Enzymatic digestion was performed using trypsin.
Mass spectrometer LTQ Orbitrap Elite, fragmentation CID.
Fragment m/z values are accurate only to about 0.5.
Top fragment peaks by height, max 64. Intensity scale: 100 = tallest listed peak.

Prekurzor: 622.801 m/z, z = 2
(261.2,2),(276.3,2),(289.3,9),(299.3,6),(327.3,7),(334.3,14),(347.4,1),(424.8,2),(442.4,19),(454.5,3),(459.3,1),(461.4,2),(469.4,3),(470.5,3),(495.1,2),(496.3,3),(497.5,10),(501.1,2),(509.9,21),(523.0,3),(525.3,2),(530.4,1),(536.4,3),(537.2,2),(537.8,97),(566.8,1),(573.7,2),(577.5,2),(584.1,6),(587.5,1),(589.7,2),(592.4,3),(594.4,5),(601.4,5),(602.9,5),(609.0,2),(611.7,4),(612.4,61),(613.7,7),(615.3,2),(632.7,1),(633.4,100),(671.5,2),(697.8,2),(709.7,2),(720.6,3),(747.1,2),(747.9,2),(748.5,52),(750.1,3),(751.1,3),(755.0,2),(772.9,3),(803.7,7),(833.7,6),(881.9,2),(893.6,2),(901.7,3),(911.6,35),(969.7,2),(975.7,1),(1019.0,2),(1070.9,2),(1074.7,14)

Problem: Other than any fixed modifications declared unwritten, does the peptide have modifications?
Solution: No modification to report.

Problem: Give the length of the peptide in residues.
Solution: Residue count: 10.

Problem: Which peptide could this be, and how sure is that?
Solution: AVYYDPPYTR
Match probability: 0.99

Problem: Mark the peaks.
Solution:
- y2, 276.3
- y4, 536.4
- y5, 633.4
- y6, 748.5
- y7, 911.6
- y8, 1074.7
- y8²⁺, 537.8
- b3, 334.3
- b4, 497.5
- b5, 612.4
- b8, 969.7
- b5-H2O, 594.4
- a4, 469.4

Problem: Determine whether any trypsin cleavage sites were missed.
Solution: There are none.

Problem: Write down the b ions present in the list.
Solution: b3, b4, b5 and b8.

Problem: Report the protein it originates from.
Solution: EG45-like domain containing protein 2 (EGC2, Q9ZV52), residues 30 to 39; the same sequence is also encoded elsewhere (other genes: 3).